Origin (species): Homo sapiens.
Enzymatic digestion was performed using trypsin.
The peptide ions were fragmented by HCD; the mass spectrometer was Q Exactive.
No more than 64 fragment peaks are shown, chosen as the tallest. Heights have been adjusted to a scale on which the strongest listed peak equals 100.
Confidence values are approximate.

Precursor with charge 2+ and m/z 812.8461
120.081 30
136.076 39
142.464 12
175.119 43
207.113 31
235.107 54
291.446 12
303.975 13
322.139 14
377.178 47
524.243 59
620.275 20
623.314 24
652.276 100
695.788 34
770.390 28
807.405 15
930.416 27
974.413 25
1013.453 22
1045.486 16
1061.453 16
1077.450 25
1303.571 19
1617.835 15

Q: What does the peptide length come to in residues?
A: The peptide is 13 residues long.

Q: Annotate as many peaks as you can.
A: 175.119 [y1+ +R] | 377.178 [y3+ +SD] | 524.243 [y4+ +F] | 623.314 [y5+ +V] | 770.390 [y6+ +F] | 930.416 [y7+ +C[+57.0215]] | 1077.450 [y8+ +M[+15.9949]] | 652.276 [y10++ +PE] | 695.788 [y11++ +S] | 235.107 [b2+ +YA] | 322.139 [b3+ +S] | 1013.453 [y8-CH4SO+] | 620.275 [y10-CH4SO++] | 207.113 [a2+] | 120.081 [F immonium] | 136.076 [Y immonium]

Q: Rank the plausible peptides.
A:
1) YASPEM[+15.9949]C[+57.0215]FVFSDR (prob. 0.99)

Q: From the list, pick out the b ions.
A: b2 and b3.

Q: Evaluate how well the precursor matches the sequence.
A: That is an error of +4.8 ppm, since the calculated m/z is 812.8422.